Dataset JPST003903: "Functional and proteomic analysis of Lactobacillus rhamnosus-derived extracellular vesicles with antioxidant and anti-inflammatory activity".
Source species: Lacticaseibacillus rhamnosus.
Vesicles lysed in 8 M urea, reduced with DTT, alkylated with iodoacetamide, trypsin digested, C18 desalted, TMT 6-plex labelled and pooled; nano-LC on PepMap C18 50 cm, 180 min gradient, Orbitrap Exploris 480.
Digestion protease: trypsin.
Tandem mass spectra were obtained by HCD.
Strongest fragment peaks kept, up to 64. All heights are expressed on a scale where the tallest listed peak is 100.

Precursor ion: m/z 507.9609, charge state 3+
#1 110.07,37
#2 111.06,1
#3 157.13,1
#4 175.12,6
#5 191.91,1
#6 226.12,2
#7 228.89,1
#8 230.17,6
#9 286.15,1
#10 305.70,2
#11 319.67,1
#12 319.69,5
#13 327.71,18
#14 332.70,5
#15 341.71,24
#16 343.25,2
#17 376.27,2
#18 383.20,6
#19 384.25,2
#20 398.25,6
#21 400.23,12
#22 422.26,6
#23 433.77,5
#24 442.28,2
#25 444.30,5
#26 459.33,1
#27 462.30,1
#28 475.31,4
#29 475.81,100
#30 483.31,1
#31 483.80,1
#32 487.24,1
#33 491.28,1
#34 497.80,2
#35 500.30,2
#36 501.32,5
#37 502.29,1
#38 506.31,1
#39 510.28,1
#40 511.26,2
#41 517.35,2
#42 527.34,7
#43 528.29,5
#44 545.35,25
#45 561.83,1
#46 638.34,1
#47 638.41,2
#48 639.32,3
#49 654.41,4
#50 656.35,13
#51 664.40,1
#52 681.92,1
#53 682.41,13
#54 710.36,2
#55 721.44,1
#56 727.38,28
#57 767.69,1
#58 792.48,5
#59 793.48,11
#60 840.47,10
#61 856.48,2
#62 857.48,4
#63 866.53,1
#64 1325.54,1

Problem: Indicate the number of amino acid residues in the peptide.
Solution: A total of 11 residues.

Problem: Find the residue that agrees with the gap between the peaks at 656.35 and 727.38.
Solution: The residue mass of alanine (A) is 71.04, which matches the gap of 71.03.

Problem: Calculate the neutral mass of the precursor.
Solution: From (m/z − 1.00728) × 3 we get 1520.861 Da.

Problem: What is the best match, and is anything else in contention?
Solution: (+229.16)-LTTHLAQQPQR (99%)

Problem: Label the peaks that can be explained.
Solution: 110.07 [imm H] | 175.12 [y1] | 226.12 [int. QP] | 230.17 [intact tag] | 286.15 [y2-17] | 332.70 [b4-18^2+] | 341.71 [b4^2+] | 343.25 [b1] | 383.20 [y3-17] | 398.25 [b5^2+] | 400.23 [y3] | 433.77 [b6^2+] | 444.30 [b2] | 497.80 [b7^2+] | 502.29 [precursor-17^3+] | 510.28 [y4-18] | 511.26 [y4-17] | 517.35 [a3] | 527.34 [b3-18] | 528.29 [y4] | 545.35 [b3] | 561.83 [b8^2+] | 639.32 [y5-17] | 654.41 [a4] | 656.35 [y5] | 664.40 [b4-18] | 682.41 [b4] | 710.36 [y6-17] | 727.38 [y6] | 840.47 [y7] | 866.53 [b6]

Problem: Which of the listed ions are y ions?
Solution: y1, y3, y4, y5, y6 and y7.

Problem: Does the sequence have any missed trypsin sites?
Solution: No missed sites.

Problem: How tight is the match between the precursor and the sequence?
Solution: The computed m/z is 507.9615; the error is therefore -1.1 ppm.

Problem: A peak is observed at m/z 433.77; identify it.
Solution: For m/z 433.77, the assignment is b6^2+: the first 6 residues (LTTHLA), charge 2+.